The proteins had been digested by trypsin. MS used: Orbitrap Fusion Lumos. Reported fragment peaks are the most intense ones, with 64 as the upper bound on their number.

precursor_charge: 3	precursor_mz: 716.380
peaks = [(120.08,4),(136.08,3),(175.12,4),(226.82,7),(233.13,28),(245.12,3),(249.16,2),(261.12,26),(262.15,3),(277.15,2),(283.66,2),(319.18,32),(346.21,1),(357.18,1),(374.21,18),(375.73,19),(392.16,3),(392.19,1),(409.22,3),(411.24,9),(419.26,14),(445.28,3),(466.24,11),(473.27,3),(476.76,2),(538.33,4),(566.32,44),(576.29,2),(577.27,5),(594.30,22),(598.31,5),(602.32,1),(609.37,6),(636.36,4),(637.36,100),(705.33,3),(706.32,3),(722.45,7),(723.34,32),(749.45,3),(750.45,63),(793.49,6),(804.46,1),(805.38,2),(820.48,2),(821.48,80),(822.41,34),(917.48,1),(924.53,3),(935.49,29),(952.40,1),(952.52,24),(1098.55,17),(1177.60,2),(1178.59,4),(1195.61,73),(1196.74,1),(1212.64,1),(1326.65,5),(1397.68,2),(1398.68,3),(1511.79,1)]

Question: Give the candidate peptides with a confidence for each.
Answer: (+304.21)-NFALAMPYLVEQGFSR (confidence 0.99)

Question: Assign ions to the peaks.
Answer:
637.36  b3
821.48  b5
1195.61  y10
750.45  b4
566.32  b2
822.41  y7
723.34  y6
935.49  y8
233.13  int. PY-CO
261.12  int. PY
952.52  b6
594.30  y5
374.21  int. PYL
1098.55  y9
419.26  b1
466.24  y4
722.45  a4
609.37  a3
793.49  a5
577.27  y5-NH3
1326.65  y11
598.31  y10^2
538.33  a2
175.12  y1
120.08  Imm-F
924.53  a6
473.27  int. PYLV
392.16  int. MPY
262.15  y2
706.32  y6-NH3
705.33  y6-H2O
245.12  y2-NH3
409.22  y3
136.08  Imm-Y
1398.68  y12 isotope
1397.68  y12
1177.60  y10-H2O
277.15  int. YL
805.38  y7-NH3
576.29  y5-H2O
249.16  int. YL-CO
1212.64  b8
602.32  int. PYLVE
917.48  y8-H2O
392.19  y3-NH3
357.18  int. VEQ

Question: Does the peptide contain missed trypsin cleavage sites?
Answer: There are none.